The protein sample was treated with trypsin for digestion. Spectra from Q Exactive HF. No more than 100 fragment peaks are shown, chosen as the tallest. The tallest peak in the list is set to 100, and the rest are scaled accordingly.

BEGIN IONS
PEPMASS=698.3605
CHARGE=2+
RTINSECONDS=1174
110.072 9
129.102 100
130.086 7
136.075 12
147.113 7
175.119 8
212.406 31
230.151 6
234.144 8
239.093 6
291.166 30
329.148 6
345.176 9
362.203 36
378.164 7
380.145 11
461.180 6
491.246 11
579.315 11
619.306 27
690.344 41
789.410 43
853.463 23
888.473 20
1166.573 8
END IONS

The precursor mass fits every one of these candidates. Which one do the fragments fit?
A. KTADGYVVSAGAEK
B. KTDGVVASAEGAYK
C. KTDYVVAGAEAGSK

Chosen: C (KTDYVVAGAEAGSK). Matches (b and y ions) = 3 for A, 4 for B and 12 for C.

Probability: 0.99
Labelled peaks: 147.11 (y1), 234.14 (y2), 291.17 (y3), 362.20 (y4), 491.25 (y5), 619.31 (y7), 690.34 (y8), 789.41 (y9), 888.47 (y10), 1166.57 (y12), 230.15 (b2), 345.18 (b3), 129.10 (y1-H2O), 130.09 (y1-NH3), 329.15 (int(AGAE)), 378.16 (int(DYV)), 380.15 (int(TDY)), 136.08 (Y immonium)